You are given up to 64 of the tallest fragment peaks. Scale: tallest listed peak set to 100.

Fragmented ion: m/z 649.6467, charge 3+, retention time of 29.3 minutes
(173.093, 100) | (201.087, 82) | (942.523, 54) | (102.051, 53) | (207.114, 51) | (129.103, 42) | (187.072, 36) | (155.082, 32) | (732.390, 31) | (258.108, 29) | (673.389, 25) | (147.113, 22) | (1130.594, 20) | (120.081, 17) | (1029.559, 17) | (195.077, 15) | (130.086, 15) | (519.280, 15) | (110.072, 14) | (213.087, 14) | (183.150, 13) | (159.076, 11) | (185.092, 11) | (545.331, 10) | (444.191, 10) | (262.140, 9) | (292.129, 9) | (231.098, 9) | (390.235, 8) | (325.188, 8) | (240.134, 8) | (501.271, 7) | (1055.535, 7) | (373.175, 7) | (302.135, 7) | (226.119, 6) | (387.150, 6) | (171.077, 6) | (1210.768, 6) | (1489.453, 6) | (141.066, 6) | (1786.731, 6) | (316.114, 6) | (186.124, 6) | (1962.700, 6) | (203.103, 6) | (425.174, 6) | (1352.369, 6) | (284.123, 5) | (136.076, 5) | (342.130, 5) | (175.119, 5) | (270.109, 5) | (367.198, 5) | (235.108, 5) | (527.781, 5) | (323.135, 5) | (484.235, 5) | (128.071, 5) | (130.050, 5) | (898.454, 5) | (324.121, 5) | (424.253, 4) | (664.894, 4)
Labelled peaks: 129.10 -> y1-H2O, 130.09 -> y1-NH3, 147.11 -> y1, 159.08 -> internal-EG-CO, 173.09 -> a2, 185.09 -> internal-SP, 187.07 -> internal-EG, 201.09 -> b2, 203.10 -> internal-ET-CO, 213.09 -> internal-ET-H2O, 231.10 -> internal-ET, 258.11 -> b3, 262.14 -> y2, 284.12 -> internal-AET-H2O, 302.14 -> internal-AET, 316.11 -> internal-EGE, 325.19 -> internal-PIN, 387.15 -> b4, 390.24 -> y3, 424.25 -> internal-PINV, 501.27 -> y4-H2O, 519.28 -> y4, 732.39 -> y6, 942.52 -> y8, 1029.56 -> y9
Call: AEGEAETETSPINVEKDK
Reliability: 99%
PTMs: none
Elemental formula: C80H131N21O35
Calculated monoisotopic mass: 1945.9116 Da
Precursor error: +3.4 ppm
Cleavages seen: 10 of 17
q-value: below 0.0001
Protein: Bacterial repeat domain-containing protein (HMPREF9195_00640, A0AA87NSH9)
Protein positions: 328-345
Neutral mass: 1945.918 Da

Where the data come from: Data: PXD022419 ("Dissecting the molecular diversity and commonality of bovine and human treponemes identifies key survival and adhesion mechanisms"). Experimental condition: material: cell pellet. The peptides come from proteins digested with trypsin. The instrument was Q Exactive.